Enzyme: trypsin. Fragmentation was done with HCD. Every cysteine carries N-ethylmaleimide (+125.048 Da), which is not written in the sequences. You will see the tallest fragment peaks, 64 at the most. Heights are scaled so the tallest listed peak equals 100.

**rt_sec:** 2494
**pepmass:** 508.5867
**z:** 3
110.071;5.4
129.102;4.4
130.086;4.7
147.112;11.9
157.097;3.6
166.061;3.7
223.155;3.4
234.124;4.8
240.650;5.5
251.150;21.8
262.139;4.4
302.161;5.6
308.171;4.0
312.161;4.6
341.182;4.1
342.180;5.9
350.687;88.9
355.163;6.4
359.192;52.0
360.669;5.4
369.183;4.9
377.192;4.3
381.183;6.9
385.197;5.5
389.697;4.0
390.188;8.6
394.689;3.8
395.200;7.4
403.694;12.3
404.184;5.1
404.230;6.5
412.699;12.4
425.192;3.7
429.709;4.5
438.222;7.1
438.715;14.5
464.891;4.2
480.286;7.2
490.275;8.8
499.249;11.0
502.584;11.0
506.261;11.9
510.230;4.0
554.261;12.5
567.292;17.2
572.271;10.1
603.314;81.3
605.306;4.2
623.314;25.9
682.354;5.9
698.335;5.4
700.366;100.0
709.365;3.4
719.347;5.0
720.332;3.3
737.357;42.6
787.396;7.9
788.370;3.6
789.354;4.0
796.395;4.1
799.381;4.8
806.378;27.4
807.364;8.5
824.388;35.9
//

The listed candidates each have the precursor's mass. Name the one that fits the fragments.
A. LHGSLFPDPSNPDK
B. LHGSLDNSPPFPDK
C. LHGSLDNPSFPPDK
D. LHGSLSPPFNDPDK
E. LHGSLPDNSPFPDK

Chosen: B (LHGSLDNSPPFPDK). Number of matched b and y ions: 6 for A, 18 for B, 13 for C, 6 for D and 9 for E.

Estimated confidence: firm
Peak annotations:
- 700.37: y(6)
- 350.69: y(6)^2
- 603.31: y(5)
- 359.19: y(3)
- 737.36: b(7)
- 824.39: b(8)
- 806.38: b(8)-H2O
- 623.31: b(6)
- 251.15: b(2)
- 554.26: internal PPFPD
- 412.70: b(8)^2
- 403.69: b(8)-H2O^2
- 506.26: y(4)
- 147.11: y(1)
- 502.58: prec-H2O^3
- 490.28: b(5)-H2O
- 807.36: b(8)-NH3
- 787.40: y(7)
- 395.20: b(4)
- 682.35: y(6)-H2O
- 342.18: internal PPF
- 302.16: y(5)^2
- 385.20: y(7)-H2O^2
- 110.07: imm H
- 360.67: b(7)-NH3^2
- 404.18: b(8)-NH3^2
- 719.35: b(7)-H2O
- 369.18: b(7)^2
- 130.09: y(1)-NH3
- 312.16: b(6)^2
- 262.14: y(2)
- 129.10: y(1)-H2O
- 377.19: b(4)-H2O
- 605.31: b(6)-H2O
- 796.40: a(8)
- 341.18: y(3)-H2O
- 308.17: b(3)
- 709.37: a(7)
- 223.16: a(2)
- 720.33: b(7)-NH3